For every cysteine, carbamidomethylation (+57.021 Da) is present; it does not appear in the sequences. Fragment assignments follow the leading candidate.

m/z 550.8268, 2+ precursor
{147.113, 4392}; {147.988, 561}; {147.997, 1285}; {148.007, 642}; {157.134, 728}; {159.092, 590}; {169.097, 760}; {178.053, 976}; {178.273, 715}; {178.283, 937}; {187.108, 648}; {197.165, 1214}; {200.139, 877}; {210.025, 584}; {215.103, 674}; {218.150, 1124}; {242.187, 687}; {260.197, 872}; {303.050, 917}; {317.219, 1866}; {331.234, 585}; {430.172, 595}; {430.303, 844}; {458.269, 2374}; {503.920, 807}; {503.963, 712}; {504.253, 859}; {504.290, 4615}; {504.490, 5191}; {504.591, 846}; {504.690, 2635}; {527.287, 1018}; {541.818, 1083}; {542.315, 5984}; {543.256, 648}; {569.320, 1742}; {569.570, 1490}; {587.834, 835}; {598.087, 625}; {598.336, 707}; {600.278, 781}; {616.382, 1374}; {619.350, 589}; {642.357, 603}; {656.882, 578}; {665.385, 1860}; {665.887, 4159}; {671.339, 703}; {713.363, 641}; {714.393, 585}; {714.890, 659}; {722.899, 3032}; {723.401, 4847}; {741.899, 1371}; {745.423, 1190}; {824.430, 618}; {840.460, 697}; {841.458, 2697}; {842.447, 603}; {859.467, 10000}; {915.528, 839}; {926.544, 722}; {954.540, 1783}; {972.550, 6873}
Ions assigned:
147.113 y1
260.197 y2
317.219 y3
430.303 y4
616.382 y5
745.423 y6
859.467 y7
972.550 y8
242.187 b2
841.458 b7
954.540 b8
842.447 y7-NH3
824.430 b7-NH3
926.544 a8
541.818 precursor-H2O^2+
542.315 precursor-NH3^2+
430.172 int NEW
543.256 int INEW
159.092 W immonium
Best candidate: KINEWLGIK, 0.99
Modified residues: none
Elemental formula: C52H85N13O13
Theoretical neutral mass: 1099.6390 Da
Precursor mass error: +0.1 ppm
Share of listed intensity explained: 42%
Bond coverage: 8 of 8
Neutral mass: 1099.639 Da
Order not fixed by the main ion series: none

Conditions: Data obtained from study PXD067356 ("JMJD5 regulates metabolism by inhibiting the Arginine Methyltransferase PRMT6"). Species in the dataset: Homo sapiens and Mus musculus. Conditions of this sample: genotype: JMJD5 catalytically dead mutant. Protein cleavage by trypsin. Precursors were fragmented using HCD; instrument: Orbitrap Fusion Lumos.